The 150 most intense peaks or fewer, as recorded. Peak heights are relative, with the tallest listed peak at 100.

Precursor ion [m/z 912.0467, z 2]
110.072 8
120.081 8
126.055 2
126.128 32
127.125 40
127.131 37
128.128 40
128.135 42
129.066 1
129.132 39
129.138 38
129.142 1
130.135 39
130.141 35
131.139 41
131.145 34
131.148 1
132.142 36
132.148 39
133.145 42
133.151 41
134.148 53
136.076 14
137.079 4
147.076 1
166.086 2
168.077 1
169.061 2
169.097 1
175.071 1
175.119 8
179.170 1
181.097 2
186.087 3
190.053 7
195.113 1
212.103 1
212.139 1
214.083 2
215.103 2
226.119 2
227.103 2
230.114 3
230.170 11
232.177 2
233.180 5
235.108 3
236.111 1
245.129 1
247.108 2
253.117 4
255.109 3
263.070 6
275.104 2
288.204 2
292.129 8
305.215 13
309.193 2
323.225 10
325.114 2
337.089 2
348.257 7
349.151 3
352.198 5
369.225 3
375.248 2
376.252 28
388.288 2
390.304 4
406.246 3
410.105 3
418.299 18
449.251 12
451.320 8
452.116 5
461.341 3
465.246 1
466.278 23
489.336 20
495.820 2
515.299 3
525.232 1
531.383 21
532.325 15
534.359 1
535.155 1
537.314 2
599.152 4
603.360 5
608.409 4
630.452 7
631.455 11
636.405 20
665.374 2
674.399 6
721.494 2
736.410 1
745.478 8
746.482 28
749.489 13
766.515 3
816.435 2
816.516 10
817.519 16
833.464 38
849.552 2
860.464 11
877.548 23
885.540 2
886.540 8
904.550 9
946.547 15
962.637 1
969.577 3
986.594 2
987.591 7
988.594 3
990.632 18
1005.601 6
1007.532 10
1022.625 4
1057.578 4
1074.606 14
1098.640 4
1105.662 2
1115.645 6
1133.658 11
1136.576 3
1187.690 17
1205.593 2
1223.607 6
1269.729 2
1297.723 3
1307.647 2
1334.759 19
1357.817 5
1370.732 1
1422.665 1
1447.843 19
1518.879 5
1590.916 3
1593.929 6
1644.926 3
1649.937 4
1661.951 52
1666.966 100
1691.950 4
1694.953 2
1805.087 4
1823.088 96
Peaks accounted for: 120.081 is imm F, 126.128 is reporter, 127.125 is reporter, 127.131 is reporter, 128.128 is reporter, 128.135 is reporter, 129.132 is reporter, 129.138 is reporter, 129.142 is reporter, 130.135 is reporter, 130.141 is reporter, 131.139 is reporter, 131.145 is reporter, 131.148 is reporter, 132.142 is reporter, 132.148 is reporter, 133.145 is reporter, 133.151 is reporter, 134.148 is reporter, 175.119 is y1+, 226.119 is int PAG, 305.215 is whole tag, 348.257 is a1+, 352.198 is y3-NH3+, 369.225 is y3+, 376.252 is b1+, 449.251 is y4-NH3+, 461.341 is a2+, 465.246 is int PAGAAP, 466.278 is y4+, 489.336 is b2+, 537.314 is y5+, 608.409 is a3+, 636.405 is b3+, 665.374 is y7+, 721.494 is a4+, 736.410 is y8+, 749.489 is b4+, 816.435 is y9-NH3+, 833.464 is y9+, 849.552 is a5+, 877.548 is b5+, 946.547 is y10+, 962.637 is a6+, 990.632 is b6+, 1057.578 is y11-NH3+, 1074.606 is y11+, 1187.690 is y12+, 1334.759 is y13+, 1357.817 is b11+, 1447.843 is y14+, 1823.088 is precursor+
Rank 1: [TMTpro]-ALFLQLPAGAAPPPR, 0.99
Calculated monoisotopic mass: 1822.0790 Da; Mass error: -0.1 ppm; Share of listed intensity explained: 64%; Backbone bonds with an ion: 12 of 14; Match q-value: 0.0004; Source protein: Nurim (NRM, A0A9F2RBD5); Protein positions: 34-48; Organism: Python bivittatus; Order not shown by the fragments: G9-A10

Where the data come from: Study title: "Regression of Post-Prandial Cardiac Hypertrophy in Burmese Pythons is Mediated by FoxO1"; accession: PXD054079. The origin of the sample is Python bivittatus. Sample conditions: material: heart ventricle tissue; mixed: pooled feeding timepoints (TMT multiplex). Protease: trypsin. Data were collected on Q Exactive HF-X. These are deconvoluted peaks, so an ion of higher charge, the precursor included, can appear at its 1+ m/z.